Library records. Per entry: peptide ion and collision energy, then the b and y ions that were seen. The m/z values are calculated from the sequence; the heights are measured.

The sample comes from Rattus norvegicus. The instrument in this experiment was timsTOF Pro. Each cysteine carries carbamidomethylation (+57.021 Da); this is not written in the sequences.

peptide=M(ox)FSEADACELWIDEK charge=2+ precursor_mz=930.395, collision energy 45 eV
276.1554 (96) <y2>
295.1111 (72) <b2>
382.1431 (77) <b3>
391.1823 (62) <y3>
504.2664 (35) <y4>
511.1857 (44) <b4>
582.2228 (70) <b5>
690.3457 (44) <y5>
697.2498 (100) <b6>
803.4298 (22) <y6>
932.4724 (23) <y7>
1057.3601 (40) <b9>
1092.5031 (47) <y8>
1163.5402 (38) <y9>
1170.4442 (50) <b10>
1278.5671 (54) <y10>
1349.6042 (26) <y11>
1478.6467 (26) <y12>
1565.6788 (17) <y13>

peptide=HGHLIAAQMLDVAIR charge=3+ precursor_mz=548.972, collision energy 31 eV
195.0876 (71) <b2>
288.2030 (38) <y2>
315.1795 (48) <b6++>
332.1466 (57) <b3>
350.6981 (61) <b7++>
359.2401 (53) <y3>
414.7274 (64) <b8++>
445.2306 (42) <b4>
458.3085 (66) <y4>
480.2476 (100) <b9++>
558.3147 (45) <b5>
573.3355 (90) <y5>
629.3518 (52) <b6>
686.4196 (52) <y6>
700.3889 (39) <b7>
817.4600 (69) <y7>
828.4475 (31) <b8>
945.5186 (17) <y8>
959.4880 (40) <b9>
1016.5557 (9) <y9>
1087.5929 (8) <y10>

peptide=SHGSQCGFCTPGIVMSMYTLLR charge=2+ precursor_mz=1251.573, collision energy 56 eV
665.3981 (36) <y5>
861.3308 (34) <b8>
1021.3615 (61) <b9>
1113.5795 (39) <y9>
1122.4092 (100) <b10>
1380.7378 (35) <y12>

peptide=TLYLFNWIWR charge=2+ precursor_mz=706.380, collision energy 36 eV
361.1983 (11) <y2>
378.2024 (11) <b3>
474.2823 (100) <y3>
638.3548 (80) <b5>
660.3616 (79) <y4>
774.4045 (68) <y5>
921.4730 (12) <y6>
1034.5570 (35) <y7>
1197.6204 (49) <y8>

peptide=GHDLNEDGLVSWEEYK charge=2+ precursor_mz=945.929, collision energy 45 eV
310.1761 (100) <y2>
439.2187 (46) <y3>
537.2416 (52) <b5>
781.3111 (40) <b7>
838.3326 (34) <b8>
841.3727 (28) <y6>
940.4411 (63) <y7>
1053.5251 (38) <y8>
1110.5466 (45) <y9>
1225.5735 (22) <y10>
1354.6161 (26) <y11>
1468.6591 (25) <y12>

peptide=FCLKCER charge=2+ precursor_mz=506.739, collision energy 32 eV
304.1616 (8) <y2>
308.1064 (15) <b2>
421.1904 (16) <b3>
464.1922 (34) <y3>
549.2853 (9) <b4>
592.2872 (100) <y4>
705.3712 (98) <y5>
709.3160 (13) <b5>
838.3586 (2) <b6>
865.4019 (21) <y6>

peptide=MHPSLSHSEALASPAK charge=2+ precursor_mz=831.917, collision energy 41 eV
269.1067 (21) <b2>
315.2027 (31) <y3>
402.2347 (100) <y4>
473.2718 (99) <y5>
566.2755 (11) <b5>
653.3076 (38) <b6>
1006.4411 (15) <b9>
1010.5266 (48) <y10>
1077.4781 (25) <b10>
1097.5586 (21) <y11>
1190.5623 (8) <b11>
1394.7274 (35) <y14>